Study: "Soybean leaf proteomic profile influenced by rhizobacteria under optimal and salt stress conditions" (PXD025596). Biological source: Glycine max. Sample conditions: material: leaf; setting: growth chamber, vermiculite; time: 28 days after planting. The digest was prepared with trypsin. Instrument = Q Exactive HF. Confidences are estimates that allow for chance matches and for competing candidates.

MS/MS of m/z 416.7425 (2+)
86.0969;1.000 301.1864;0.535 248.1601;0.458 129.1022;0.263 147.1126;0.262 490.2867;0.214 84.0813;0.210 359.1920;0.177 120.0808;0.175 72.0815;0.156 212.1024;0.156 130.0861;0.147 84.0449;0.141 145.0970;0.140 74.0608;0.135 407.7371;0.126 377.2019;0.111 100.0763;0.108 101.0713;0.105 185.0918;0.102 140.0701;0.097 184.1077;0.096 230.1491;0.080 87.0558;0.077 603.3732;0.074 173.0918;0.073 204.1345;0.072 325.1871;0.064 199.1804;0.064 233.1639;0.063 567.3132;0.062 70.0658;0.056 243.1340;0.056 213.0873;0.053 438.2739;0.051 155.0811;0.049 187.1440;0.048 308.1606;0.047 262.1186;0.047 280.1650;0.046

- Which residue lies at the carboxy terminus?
  It is lysine (K).

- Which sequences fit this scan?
  QTILETK (confidence 99%)

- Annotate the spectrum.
  147.1126: y1, 248.1601: y2, 377.2019: y3, 490.2867: y4, 603.3732: y5, 129.1022: y1-18, 130.0861: y1-17, 230.1491: y2-18, 359.1920: y3-18, 212.1024: b2-18, 213.0873: b2-17, 325.1871: b3-18, 438.2739: b4-18, 567.3132: b5-18, 101.0713: a1, 407.7371: precursor-18^2, 243.1340: int. LE, 74.0608: Imm-T, 84.0449: Imm-E-18, 84.0813: Imm-K-17, 86.0969: Imm-L/I

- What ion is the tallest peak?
  m/z 86.0969 corresponds to Imm-L/I, i.e. the immonium ion of leucine or isoleucine.

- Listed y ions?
  y1, y2, y3, y4 and y5.

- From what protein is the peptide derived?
  Photosystem II stability/assembly factor (LOC100805606, I1LPJ4), residues 108 to 114; number of other genes with the same peptide: 1.